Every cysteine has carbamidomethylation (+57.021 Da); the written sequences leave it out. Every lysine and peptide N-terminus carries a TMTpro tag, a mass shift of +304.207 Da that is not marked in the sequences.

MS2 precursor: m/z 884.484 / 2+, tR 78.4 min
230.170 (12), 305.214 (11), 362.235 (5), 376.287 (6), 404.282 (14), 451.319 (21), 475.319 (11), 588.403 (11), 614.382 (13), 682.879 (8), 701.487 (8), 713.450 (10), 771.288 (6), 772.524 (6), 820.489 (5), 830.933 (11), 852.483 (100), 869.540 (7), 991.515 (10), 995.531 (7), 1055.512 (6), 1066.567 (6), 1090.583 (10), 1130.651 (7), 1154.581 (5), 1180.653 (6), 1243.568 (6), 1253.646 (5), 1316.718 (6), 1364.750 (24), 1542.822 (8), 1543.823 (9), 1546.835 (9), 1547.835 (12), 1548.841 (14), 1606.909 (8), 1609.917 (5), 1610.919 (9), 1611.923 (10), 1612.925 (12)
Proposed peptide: M[Oxidation]GEGGFGVVYK (very strong, 99%)
Modified residues: oxidation on M1 | Theoretical neutral mass: 1766.9522 Da | Share of listed intensity explained: 46% | Protein match: Interleukin-1 receptor-associated kinase 4 (IRAK4, Q9NWZ3) | Residues: 192-202 | Species: Homo sapiens | Measured neutral mass: 1766.953 Da
Peak identities: 305.21 intact tag; 451.32 y1; 614.38 y2; 713.45 y3; 852.48 precursor-CH4SO(2+); 869.54 y5; 991.52 b8-CH4SO; 1055.51 b8; 1090.58 b9-CH4SO; 1130.65 y8; 1154.58 b9; 1253.65 b10-CH4SO; 1316.72 y10

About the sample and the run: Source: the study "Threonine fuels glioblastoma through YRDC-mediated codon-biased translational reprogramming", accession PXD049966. The sample analysed here came from Homo sapiens. Recorded for this sample: strain: GSC456; material: glioblastoma stem cells; health: glioblastoma; fraction: 04. Proteolytic enzyme: trypsin. Tandem mass spectra were obtained on Orbitrap Fusion Lumos by means of HCD fragmentation.